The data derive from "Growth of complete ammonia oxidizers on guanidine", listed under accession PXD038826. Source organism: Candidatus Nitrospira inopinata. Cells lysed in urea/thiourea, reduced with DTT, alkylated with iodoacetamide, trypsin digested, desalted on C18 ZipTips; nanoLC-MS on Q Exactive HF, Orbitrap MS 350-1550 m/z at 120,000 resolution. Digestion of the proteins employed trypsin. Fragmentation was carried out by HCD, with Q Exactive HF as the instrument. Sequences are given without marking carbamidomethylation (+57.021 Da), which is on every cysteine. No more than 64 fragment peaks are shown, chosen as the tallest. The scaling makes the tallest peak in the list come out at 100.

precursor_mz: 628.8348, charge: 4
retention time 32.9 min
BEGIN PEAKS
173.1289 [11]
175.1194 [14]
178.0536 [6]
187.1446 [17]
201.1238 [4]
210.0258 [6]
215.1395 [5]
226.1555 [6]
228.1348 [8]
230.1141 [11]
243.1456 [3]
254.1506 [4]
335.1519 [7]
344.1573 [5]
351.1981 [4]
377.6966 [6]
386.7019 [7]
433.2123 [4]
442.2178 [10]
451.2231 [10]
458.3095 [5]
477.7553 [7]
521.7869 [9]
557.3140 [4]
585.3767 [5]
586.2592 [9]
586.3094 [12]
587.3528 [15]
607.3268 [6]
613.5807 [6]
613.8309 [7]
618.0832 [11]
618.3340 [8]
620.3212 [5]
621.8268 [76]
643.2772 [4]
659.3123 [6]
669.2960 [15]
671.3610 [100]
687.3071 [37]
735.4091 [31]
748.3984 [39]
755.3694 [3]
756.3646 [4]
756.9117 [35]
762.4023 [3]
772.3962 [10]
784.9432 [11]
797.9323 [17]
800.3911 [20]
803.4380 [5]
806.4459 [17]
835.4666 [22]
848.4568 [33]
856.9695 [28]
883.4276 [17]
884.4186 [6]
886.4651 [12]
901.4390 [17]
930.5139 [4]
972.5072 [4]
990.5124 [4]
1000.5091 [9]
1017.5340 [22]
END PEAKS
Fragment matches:
mz,ion
173.1289,internal TV-CO
175.1194,y1
187.1446,internal TI-CO
201.1238,internal TV
215.1395,internal TI
230.1141,internal QT
335.1519,b6-H2O^2
344.1573,b6^2
442.2178,b8-H2O^2
451.2231,b8^2
458.3095,y4
521.7869,y9^2
586.2592,b5
586.3094,b10^2
587.3528,y5
621.8268,y11^2
659.3123,a6
669.2960,b6-H2O
671.3610,b12^2
687.3071,b6
748.3984,y13-NH3^2
756.9117,y13^2
772.3962,a7
797.9323,y14-NH3^2
800.3911,b7
806.4459,y14^2
848.4568,y15-NH3^2
856.9695,y15^2
883.4276,b8-H2O
884.4186,b8-NH3
886.4651,y8
901.4390,b8
972.5072,a9
1000.5091,b9
Assignment: DGREQTITVK(+43.01)VAERPSDEVLAR, probability 0.90
Theoretical neutral mass: 2511.3041 Da
Error: +2.4 ppm
Share of listed intensity explained: 74%
Backbone bonds with an ion: 13 of 21
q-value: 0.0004
Protein's organism: Candidatus Nitrospira
Measured neutral mass: 2511.310 Da
Order taken from the database: D1-Q5, P15-D17, V19-A21